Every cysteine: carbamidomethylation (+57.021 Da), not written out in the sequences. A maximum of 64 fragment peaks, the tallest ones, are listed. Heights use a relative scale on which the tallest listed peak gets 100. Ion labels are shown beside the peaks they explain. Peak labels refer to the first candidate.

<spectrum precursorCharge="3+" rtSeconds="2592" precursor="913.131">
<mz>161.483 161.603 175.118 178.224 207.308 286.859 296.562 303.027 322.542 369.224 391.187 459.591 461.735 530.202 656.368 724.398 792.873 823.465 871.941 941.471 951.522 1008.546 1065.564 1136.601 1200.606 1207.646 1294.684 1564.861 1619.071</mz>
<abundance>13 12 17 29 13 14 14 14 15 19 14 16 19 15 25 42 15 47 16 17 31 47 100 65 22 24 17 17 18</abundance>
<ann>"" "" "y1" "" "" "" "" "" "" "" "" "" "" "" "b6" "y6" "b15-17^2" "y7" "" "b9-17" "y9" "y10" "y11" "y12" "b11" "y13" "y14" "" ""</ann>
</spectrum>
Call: ARSEVLNSTLEDQSAAGGGAVSFTTLR
Probability: 90%
Other contenders: none
Formula: C114H189N35O43; Calculated mass: 2736.3678 Da; Share of listed intensity explained: 65%; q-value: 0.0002; Source protein: von Willebrand factor, type A (MSMEI_3556, I7GBT4); Location: 639-665; Organism: Mycolicibacterium smegmatis; Observed mass: 2736.371 Da; Residues the ladder does not order: A1-L6, N7-E11, D12-Q13, G19-A20, S22-L26

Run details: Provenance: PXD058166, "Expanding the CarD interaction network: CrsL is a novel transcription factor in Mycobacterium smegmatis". The sample was obtained from Mycolicibacterium smegmatis. Conditions of this sample: material: cells; genotype: CarD-FLAG; treatment: anhydrotetracycline induction; dose: 1 ng/mL anhydrotetracycline; time: stationary phase (24 h); medium: Middlebrook 7H9 with 0.2% glycerol and 0.05% Tween 80; extract: anti-FLAG immunoprecipitation eluate. The protein sample was treated with trypsin for digestion. Measured on Orbitrap Fusion Lumos (HCD).